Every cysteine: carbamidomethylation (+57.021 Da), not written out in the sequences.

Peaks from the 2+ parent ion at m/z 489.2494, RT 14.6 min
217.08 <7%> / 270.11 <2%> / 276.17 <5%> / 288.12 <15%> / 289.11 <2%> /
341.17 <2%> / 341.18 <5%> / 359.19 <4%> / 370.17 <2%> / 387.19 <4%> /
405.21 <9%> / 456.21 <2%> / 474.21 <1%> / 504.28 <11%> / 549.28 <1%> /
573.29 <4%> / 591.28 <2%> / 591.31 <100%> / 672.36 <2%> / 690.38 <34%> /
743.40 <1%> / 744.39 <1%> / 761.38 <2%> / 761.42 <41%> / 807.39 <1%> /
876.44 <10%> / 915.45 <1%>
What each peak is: 276.17 y2 +TR | 405.21 y3 +E | 504.28 y4 +V | 591.31 y5 +S | 690.38 y6 +V | 761.42 y7 +A | 876.44 y8 +D | 217.08 b2 +TD | 288.12 b3 +A | 387.19 b4 +V | 474.21 b5 +S | 573.29 b6 +V | 672.36 y6-H2O | 743.40 y7-H2O | 744.39 y7-NH3 | 270.11 b3-H2O | 456.21 b5-H2O | 359.19 a4
Candidate peptides:
* TDAVSVETR, almost certain, 99%
PTMs: none
Elemental formula: C39H68N12O17
Mass error: +1.7 ppm
Intensity explained: 93%
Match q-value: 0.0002
Source protein: Vitamin B12 receptor (CCNA_01826, A0A0H3C7I0)
Species: Caulobacter vibrioides
Observed mass: 976.484 Da
Peptide ends: one end was not made by the enzyme
Residues whose order the peaks leave open: T8-R9

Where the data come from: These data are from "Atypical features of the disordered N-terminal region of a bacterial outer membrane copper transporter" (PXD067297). Material from Caulobacter vibrioides NA1000 was analysed. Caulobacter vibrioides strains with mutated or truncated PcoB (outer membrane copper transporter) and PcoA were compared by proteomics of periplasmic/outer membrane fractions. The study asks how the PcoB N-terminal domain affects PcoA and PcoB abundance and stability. Conditions of this sample: strain: NA1000; medium: PYE. Enzyme used for proteolysis: trypsin. Recorded on timsTOF Pro.